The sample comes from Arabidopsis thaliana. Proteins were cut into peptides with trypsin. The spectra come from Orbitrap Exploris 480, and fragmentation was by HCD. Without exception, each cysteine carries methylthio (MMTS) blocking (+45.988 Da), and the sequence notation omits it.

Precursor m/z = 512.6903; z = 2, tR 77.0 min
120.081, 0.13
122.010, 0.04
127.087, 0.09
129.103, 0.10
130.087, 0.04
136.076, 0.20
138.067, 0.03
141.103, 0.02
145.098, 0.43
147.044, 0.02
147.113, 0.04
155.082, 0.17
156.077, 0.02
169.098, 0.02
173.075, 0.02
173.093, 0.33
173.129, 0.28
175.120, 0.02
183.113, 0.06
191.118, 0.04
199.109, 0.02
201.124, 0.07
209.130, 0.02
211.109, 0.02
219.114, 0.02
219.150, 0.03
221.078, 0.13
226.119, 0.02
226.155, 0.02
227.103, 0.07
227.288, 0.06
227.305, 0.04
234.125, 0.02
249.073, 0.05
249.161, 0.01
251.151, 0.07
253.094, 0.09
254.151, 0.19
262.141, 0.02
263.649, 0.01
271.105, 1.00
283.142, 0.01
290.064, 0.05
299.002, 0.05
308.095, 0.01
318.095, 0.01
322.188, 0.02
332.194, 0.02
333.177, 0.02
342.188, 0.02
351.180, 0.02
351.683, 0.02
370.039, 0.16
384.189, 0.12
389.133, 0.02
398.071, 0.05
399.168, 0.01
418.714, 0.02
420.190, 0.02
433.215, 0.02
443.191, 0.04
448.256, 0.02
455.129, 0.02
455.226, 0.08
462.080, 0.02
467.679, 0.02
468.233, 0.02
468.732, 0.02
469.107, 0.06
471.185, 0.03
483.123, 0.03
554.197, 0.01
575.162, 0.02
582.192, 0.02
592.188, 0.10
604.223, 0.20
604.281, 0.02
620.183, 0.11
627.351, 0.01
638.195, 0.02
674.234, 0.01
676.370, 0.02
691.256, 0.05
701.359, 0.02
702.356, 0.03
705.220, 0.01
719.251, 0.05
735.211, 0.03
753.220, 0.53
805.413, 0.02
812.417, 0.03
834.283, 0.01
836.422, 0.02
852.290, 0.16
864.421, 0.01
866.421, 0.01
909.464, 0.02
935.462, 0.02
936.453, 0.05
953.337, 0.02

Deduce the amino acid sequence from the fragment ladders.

Precursor record: m/z 512.6903 | charge 2+ | neutral mass 1023.366 Da.

y series (read from the C-terminus; start 19.018, water plus a proton):
y2 271.105: +252.087 = a gap that may be D + H (this step gives no order)
y3 384.189: +113.084 = L/I
y4 455.226: +71.037 = A
y5 604.223: +148.997 = C(+45.99)
y6 753.220: +148.997 = C(+45.99)
y7 852.290: +99.070 = V
y8 953.337: +101.047 = T
From the last y ion to the intact peptide (MH+): 71.04 = A

Putting the steps together: ATVCCAL{252.087}. This is not a full sequence. Any L could be I.

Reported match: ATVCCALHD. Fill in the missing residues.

Gap 252.087 -> HD (252.086)
Its calculated mass is 1023.365 Da, and the precursor gives 1023.366.

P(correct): 0.99
Peak annotations:
145.10 → a(2)
155.08 → b(2)-H2O
173.09 → b(2)
173.13 → internal-TV-CO
183.11 → internal-TV-H2O
201.12 → internal-TV
219.11 → y(4)-H2O++
221.08 → internal-VC-CO
249.07 → internal-VC
251.15 → internal-LH
253.09 → y(2)-H2O
254.15 → b(3)-H2O
271.11 → y(2)
299.00 → internal-CC
322.19 → internal-ALH
370.04 → internal-CCA
384.19 → y(3)
398.07 → internal-VCC
455.23 → y(4)
469.11 → internal-VCCA
471.19 → internal-CALH
483.12 → internal-CCAL
604.22 → y(5)
735.21 → y(6)-H2O
753.22 → y(6)
834.28 → y(7)-H2O
852.29 → y(7)
953.34 → y(8)